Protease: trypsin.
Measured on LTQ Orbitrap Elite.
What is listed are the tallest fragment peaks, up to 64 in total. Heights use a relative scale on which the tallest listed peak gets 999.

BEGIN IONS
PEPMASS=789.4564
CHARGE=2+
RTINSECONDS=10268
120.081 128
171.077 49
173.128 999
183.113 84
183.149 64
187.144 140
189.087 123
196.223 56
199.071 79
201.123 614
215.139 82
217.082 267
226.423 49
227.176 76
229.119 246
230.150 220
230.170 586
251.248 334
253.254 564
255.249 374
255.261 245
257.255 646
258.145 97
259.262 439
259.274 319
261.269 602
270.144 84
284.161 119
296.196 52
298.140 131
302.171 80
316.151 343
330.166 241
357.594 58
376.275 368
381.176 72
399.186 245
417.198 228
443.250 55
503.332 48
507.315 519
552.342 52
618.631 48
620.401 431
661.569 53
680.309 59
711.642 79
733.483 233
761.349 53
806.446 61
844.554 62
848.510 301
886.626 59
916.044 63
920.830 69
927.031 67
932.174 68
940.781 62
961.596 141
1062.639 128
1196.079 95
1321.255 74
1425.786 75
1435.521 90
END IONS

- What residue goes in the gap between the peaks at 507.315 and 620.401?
  Gap of 113.086 observed, consistent with residue mass 113.084 for leucine or isoleucine (L/I).

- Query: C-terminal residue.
  That is lysine (K).

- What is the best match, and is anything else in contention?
  SLDTVTLDLLMK(+229.16)
Conf.: near certain

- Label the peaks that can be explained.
  a2 = 173.13, b2-H2O = 183.11, b2 = 201.12, whole tag = 230.17, int(TVT-H2O) = 284.16, b3-H2O = 298.14, int(TVT) = 302.17, b3 = 316.15, int(LDT) = 330.17, y1 = 376.28, b4-H2O = 399.19, b4 = 417.20, int(TLDL) = 443.25, y2 = 507.32, y3 = 620.40, y4 = 733.48, y5 = 848.51, y6 = 961.60, y7 = 1062.64

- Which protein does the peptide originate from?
  Actin-related protein 2/3 complex subunit 5 (MGAL_10B032881, A0A8B6DAL8), residues 96 to 107.